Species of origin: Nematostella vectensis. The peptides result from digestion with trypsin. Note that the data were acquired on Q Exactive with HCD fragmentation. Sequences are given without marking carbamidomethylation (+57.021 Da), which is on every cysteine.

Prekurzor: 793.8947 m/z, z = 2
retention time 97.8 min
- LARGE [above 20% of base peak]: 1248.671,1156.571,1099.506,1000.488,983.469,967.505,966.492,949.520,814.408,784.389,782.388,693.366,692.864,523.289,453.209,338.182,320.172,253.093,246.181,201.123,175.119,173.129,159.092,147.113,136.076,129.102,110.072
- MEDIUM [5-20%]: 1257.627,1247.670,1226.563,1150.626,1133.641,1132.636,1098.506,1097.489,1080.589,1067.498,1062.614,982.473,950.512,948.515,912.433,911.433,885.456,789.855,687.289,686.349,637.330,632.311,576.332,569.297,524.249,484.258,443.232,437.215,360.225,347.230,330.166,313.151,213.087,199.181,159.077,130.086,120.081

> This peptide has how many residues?
A total of 14 residues.

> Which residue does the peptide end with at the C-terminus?
The residue is lysine (K).

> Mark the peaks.
147.113 -> y1 +K; 246.181 -> y2 +V; 360.225 -> y3 +N; 523.289 -> y4 +Y; 686.349 -> y5 +Y; 814.408 -> y7 +GA; 1000.488 -> y8 +W; 1156.571 -> y10 +GV; 1257.627 -> y11 +T; 201.123 -> b2 +SL; 330.166 -> b3 +E; 129.102 -> y1-H2O; 130.086 -> y1-NH3; 983.469 -> y8-NH3; 569.297 -> b6-H2O; 173.129 -> a2; 136.076 -> Imm-Y; 159.092 -> Imm-W

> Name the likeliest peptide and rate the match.
- SLETGVWGAYYNVK 99%

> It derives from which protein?
Formimidoyltransferase-cyclodeaminase (NEMVEDRAFT_v1g162049, A7RRV9), residues 517 to 530.

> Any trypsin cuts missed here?
No, none.

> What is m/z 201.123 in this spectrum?
m/z 201.123 is due to b2, that is, the first 2 residues (SL), charge 1+.

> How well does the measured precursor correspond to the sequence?
The theoretical value, m/z 793.8961, yields a relative error of -1.8 ppm.